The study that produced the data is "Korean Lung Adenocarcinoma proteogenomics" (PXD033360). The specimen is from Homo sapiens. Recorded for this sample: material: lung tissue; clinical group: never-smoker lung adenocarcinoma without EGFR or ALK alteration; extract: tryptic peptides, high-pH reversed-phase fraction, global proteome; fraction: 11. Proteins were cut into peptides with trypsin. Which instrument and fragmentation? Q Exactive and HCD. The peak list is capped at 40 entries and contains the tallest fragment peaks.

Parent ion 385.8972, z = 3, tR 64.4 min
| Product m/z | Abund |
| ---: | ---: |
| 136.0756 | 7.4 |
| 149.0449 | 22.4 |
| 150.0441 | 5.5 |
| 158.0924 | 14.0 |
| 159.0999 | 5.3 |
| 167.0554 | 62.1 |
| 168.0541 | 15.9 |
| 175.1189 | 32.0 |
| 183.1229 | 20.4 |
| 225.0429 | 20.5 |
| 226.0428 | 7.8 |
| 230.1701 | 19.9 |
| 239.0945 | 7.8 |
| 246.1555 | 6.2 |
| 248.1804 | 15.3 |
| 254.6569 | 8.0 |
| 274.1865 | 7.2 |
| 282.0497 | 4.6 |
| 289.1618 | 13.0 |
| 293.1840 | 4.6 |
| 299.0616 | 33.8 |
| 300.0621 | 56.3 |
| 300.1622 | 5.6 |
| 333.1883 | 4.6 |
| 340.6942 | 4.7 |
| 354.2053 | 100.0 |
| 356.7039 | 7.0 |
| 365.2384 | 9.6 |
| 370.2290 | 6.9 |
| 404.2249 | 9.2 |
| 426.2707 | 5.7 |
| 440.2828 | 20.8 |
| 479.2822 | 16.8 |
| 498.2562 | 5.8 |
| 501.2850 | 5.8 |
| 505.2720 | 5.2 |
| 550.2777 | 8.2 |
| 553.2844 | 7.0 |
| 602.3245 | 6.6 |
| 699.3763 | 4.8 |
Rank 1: [+229.1629]-ARPPTAGTR (confident, 99%)
Modified residues: a TMT 6/10/11-plex tag on the N-terminus; Formula: C46[13C]4H87N16[15N]O14; Mass error: -2.2 ppm; Bond coverage: 6 of 8; From protein: Serine protease 57 (PRSS57, Q6UWY2); Residues: 148-156; Stretches of unproven order: A1-R2, G7-T8
Labelled peaks:
158.0924 → y1-NH3
175.1189 → y1
230.1701 → intact tag
333.1883 → y3
404.2249 → y4
440.2828 → b2-NH3
505.2720 → y5
602.3245 → y6
699.3763 → y7